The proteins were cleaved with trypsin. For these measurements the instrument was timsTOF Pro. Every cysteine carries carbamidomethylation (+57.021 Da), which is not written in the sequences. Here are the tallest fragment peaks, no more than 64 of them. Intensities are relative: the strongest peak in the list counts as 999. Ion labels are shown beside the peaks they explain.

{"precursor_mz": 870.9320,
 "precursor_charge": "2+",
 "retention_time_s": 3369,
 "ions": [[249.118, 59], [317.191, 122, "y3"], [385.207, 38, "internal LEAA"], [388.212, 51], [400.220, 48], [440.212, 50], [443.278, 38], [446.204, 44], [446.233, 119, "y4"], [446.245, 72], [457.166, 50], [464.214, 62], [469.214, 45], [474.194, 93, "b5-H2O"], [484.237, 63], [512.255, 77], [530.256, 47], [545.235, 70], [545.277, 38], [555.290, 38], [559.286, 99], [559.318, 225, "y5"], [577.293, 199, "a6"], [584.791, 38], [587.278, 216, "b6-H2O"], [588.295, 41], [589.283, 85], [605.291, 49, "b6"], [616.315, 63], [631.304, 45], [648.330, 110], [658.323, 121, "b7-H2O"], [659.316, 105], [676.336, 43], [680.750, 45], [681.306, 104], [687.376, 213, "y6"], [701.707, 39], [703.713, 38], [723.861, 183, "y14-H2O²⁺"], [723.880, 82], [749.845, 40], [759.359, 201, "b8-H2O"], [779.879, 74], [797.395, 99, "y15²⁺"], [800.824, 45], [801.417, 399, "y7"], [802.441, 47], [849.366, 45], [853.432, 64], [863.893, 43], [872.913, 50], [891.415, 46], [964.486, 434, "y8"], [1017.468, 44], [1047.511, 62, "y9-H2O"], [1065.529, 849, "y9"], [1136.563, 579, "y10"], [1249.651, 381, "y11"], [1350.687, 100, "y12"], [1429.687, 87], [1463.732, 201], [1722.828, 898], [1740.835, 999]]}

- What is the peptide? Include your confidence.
  FEGGTLATYNQLEAAR, 99%

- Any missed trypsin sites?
  Zero.

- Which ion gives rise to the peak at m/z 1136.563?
  The peak at m/z 1136.563 comes from y10, that is, the last 10 residues (ATYNQLEAAR), charge 1+.